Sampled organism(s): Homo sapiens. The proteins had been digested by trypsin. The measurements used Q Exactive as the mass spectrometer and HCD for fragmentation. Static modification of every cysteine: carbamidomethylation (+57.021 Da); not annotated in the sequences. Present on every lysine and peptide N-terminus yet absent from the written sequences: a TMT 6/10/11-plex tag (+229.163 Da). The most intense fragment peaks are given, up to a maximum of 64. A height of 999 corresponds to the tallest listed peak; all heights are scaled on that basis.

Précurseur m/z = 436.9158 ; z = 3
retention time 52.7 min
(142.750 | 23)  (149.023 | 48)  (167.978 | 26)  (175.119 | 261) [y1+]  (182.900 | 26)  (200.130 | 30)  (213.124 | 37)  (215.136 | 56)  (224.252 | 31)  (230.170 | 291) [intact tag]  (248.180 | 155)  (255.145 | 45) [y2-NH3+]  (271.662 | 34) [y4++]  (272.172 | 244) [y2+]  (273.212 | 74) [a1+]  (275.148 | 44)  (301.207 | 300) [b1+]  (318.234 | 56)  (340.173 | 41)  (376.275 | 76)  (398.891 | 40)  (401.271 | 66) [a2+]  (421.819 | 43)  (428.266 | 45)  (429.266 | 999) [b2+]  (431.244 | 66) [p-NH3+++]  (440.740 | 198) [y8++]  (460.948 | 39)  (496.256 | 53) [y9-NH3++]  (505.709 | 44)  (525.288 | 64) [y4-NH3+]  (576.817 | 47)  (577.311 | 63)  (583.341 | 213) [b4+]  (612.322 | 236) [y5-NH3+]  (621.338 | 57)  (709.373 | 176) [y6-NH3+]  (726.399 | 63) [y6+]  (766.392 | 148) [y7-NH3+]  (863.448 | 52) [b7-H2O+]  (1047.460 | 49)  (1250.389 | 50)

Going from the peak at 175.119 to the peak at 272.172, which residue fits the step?
A gap of 97.053 fits proline (P), residue mass 97.053.

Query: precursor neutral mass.
The m/z less the proton mass (1.00728), all multiplied by 3, is 1307.726 Da.

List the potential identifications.
AQPGPSNRPR (near certain)

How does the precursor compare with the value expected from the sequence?
m/z calculated: 436.9160. Resulting error: -0.4 ppm.

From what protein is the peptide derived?
Basement membrane-specific heparan sulfate proteoglycan core protein (HSPG2, P98160), residues 1514 to 1523.

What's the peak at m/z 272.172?
The ion at m/z 272.172 is y2+, corresponding to the last 2 residues (PR), charge 1+.

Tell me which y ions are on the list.
y1, y2, y4, y6 and y8.